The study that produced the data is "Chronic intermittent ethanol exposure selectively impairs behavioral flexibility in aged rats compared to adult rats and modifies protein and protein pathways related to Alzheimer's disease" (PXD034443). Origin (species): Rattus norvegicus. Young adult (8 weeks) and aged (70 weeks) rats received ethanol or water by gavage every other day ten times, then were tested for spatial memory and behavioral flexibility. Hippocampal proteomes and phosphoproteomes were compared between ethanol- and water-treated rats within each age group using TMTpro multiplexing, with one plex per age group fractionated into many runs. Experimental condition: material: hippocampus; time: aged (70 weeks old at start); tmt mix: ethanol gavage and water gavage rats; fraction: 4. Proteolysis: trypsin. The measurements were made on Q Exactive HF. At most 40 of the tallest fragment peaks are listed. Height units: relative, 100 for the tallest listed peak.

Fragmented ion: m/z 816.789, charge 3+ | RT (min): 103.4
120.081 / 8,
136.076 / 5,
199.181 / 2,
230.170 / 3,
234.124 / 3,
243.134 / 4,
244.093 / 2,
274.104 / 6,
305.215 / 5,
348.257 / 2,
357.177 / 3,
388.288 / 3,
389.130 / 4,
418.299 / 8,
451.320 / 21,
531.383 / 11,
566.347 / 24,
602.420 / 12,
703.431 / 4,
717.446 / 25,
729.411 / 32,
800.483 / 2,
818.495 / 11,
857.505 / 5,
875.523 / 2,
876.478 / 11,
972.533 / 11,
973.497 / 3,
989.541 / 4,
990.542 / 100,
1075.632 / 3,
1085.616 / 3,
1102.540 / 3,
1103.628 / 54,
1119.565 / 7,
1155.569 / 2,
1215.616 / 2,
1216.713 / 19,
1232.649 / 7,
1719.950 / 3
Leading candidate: (tmtpro)-LLADTGDLILENFYDK(tmtpro) (high, 99%)
Chemical formula: C100[13C]14H180N20[15N]4O34; Monoisotopic mass: 2447.3445 Da; Intensity explained: 94%; Bond coverage: 14 of 15; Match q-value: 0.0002; Protein match: Calmegin (Clgn, D3ZFS2); Position in protein: 158-173; Measured neutral mass: 2447.345 Da; Order not fixed by the main ion series: E11-N12
What each peak is:
451.320,y1 +K(tmtpro)
566.347,y2 +D
729.411,y3 +Y
876.478,y4 +F
1119.565,y6 +EN
1232.649,y7 +L
418.299,b1 +(tmtpro)-L
531.383,b2 +L
602.420,b3 +A
717.446,b4 +D
818.495,b5 +T
875.523,b6 +G
990.542,b7 +D
1103.628,b8 +L
1216.713,b9 +I
1719.950,b13
973.497,y5-NH3
1102.540,y6-NH3
1215.616,y7-NH3
800.483,b5-H2O
857.505,b6-H2O
972.533,b7-H2O
1085.616,b8-H2O
1075.632,a8
243.134,int LE
244.093,int EN
274.104,int DTG
357.177,int LEN
389.130,int DTGD
120.081,imm(F)
136.076,imm(Y)
305.215,intact tag